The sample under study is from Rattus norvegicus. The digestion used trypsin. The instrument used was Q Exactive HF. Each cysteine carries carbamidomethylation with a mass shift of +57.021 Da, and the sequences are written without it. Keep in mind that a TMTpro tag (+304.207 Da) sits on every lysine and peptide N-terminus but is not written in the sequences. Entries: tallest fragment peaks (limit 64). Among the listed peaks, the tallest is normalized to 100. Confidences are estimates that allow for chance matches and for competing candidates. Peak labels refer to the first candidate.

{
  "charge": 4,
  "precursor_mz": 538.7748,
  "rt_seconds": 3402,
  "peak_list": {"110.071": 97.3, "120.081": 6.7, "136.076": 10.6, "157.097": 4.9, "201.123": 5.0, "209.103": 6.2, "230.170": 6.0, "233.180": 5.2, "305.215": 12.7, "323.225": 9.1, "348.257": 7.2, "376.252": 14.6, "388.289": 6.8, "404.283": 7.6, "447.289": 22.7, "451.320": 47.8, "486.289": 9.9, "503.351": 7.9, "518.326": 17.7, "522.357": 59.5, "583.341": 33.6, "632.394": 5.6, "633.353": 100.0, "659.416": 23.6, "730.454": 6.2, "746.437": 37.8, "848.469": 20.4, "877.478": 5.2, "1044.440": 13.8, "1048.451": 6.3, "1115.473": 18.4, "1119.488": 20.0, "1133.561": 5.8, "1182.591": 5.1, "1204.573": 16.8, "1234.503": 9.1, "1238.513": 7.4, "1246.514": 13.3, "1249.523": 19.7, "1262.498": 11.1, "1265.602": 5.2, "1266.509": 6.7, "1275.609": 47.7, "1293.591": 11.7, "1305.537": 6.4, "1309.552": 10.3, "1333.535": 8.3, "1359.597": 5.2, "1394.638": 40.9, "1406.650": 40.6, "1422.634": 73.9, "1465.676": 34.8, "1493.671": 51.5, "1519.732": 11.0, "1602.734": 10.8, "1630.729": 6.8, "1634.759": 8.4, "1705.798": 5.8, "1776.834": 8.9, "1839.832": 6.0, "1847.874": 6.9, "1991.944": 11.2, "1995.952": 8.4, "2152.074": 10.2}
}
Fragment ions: no assignments
Call: none found